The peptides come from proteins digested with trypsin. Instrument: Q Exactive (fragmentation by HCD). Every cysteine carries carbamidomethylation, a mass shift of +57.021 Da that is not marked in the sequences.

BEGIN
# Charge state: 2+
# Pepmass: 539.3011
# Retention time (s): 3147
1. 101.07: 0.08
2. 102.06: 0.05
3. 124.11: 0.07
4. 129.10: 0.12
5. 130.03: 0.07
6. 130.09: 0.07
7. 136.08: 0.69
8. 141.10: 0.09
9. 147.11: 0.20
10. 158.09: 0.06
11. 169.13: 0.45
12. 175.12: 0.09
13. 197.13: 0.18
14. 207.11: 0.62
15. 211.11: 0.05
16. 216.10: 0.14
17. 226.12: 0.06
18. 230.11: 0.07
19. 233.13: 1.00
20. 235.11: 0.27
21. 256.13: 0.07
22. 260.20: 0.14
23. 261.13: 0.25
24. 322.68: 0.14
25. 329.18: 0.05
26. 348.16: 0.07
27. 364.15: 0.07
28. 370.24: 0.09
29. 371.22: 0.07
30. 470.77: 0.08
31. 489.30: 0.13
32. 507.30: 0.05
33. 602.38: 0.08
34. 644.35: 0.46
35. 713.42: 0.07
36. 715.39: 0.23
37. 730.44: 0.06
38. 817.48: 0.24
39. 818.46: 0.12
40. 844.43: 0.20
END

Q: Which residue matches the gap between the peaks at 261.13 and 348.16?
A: The distance between the peaks is 87.03, which fits the residue mass of serine (S), 87.03.

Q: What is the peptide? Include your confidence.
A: M[Oxidation]LSQLTQIK [very high]

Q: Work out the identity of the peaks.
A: 147.11: y1; 260.20: y2; 489.30: y4; 602.38: y5; 730.44: y6; 817.48: y7; 261.13: b2; 348.16: b3; 129.10: y1-H2O; 130.09: y1-NH3; 370.24: y3-H2O; 371.22: y3-NH3; 713.42: y6-NH3; 197.13: b2-CH4SO; 233.13: a2; 507.30: p-CH4SO++; 329.18: internal LSQ; 101.07: immonium Q

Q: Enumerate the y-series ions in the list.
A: y1, y2, y4, y5, y6 and y7.

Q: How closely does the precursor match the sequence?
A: By calculation the m/z is 539.3023, which means an error of -2.2 ppm.